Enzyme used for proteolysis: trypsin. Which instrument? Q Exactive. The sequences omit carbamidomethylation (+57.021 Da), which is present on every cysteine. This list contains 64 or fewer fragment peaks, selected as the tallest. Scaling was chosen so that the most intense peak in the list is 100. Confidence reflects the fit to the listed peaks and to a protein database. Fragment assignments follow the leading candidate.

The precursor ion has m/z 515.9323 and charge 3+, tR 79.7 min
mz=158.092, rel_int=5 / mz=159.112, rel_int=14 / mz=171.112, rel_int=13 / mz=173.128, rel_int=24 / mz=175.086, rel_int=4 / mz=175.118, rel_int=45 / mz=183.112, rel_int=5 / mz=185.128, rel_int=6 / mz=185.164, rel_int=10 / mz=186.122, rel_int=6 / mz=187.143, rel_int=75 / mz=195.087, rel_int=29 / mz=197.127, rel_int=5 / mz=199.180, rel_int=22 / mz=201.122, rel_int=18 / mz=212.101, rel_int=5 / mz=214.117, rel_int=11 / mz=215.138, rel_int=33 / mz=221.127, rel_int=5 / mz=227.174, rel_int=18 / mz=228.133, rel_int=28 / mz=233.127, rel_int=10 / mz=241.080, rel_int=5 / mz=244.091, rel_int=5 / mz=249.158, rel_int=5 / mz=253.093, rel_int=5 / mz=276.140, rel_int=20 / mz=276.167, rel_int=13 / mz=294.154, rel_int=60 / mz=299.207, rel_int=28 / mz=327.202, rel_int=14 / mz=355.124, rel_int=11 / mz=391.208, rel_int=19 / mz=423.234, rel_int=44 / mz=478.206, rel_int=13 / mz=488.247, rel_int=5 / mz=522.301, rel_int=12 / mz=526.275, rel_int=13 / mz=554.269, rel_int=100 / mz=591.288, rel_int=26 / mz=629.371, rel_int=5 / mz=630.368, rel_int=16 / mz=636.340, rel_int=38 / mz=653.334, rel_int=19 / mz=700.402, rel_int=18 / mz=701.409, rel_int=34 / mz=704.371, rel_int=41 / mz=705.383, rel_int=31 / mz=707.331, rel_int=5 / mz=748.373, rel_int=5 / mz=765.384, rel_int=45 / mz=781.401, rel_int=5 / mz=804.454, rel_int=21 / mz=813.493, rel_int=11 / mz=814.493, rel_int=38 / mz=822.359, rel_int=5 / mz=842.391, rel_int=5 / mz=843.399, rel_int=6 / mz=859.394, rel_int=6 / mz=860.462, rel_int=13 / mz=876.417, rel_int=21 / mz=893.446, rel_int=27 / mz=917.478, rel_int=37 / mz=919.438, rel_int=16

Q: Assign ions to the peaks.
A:
175.118,y1 +R
276.167,y2 +T
423.234,y3 +F
522.301,y4 +V
636.340,y5 +N
765.384,y6 +E
893.446,y7 +Q
195.087,b2 +HG
294.154,b3 +V
391.208,b4 +P
554.269,b5 +Y
653.334,b6 +V
781.401,b7 +Q
158.092,y1-NH3
748.373,y6-NH3
876.417,y7-NH3
488.247,y8-NH3^2+
276.140,b3-H2O
526.275,a5
186.122,internal NV-CO
197.127,internal VP
214.117,internal NV
228.133,internal VQ
244.091,internal EN

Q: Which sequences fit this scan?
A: HGVPYVQENVFTR
How sure: 0.99

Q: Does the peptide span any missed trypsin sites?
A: No missed cleavages.

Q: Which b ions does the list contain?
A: b2, b3, b4, b5, b6 and b7.

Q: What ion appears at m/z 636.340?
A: Assignment for m/z 636.340: y5, i.e. the last 5 residues (NVFTR), charge 1+.